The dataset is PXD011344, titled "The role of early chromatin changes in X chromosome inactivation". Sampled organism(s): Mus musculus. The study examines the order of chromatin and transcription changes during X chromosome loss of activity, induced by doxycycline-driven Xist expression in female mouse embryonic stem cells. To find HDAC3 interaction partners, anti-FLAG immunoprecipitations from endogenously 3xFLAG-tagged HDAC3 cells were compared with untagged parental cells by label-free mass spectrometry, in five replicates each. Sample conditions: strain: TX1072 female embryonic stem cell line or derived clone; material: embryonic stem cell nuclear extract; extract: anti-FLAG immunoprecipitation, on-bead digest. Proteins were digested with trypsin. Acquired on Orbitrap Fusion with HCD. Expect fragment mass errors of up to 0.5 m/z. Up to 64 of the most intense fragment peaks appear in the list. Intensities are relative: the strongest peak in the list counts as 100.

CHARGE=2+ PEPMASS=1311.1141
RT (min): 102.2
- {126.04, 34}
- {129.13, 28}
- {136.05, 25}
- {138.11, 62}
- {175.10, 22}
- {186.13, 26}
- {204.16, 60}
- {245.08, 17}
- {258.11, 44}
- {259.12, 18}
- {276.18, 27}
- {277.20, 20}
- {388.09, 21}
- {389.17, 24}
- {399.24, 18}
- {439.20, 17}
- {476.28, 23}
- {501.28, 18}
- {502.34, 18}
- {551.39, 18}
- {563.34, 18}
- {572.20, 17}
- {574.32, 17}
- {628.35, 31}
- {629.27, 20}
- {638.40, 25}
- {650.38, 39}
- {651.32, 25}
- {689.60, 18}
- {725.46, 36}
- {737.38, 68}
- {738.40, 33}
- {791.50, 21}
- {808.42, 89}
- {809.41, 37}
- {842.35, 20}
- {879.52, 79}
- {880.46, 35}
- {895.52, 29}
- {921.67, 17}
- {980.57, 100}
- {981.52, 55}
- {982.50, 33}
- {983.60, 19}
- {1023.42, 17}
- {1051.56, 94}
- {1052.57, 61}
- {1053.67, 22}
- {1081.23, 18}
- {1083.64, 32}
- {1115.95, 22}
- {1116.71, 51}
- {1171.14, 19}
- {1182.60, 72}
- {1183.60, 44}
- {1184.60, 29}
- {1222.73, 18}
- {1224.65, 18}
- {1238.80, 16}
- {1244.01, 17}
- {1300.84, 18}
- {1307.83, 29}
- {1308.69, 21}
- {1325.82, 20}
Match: KLCYVALDFEQEMATAASSSSLEK
Confidence: high, 90%
Mods: none | Molecular formula: C113H181N27O40S2 | Error: -10.1 ppm | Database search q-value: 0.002 | Termini: one end was not made by the enzyme | Stretches of unproven order: K1-L7, D8-M13, E23-K24
Fragment annotation:
* 980.57 = y10
* 1051.56 = y11
* 808.42 = y8
* 879.52 = y9
* 1182.60 = y12 or b10
* 737.38 = y7
* 1052.57 = y11 13C
* 981.52 = y10 13C
* 650.38 = y6
* 809.41 = y8 13C
* 880.46 = y9 13C
* 738.40 = y7 13C
* 129.13 = y1-H2O
* 276.18 = y2
* 136.05 = Imm-Y
* 389.17 = y3
* 476.28 = y4
* 791.50 = b7
* 563.34 = y5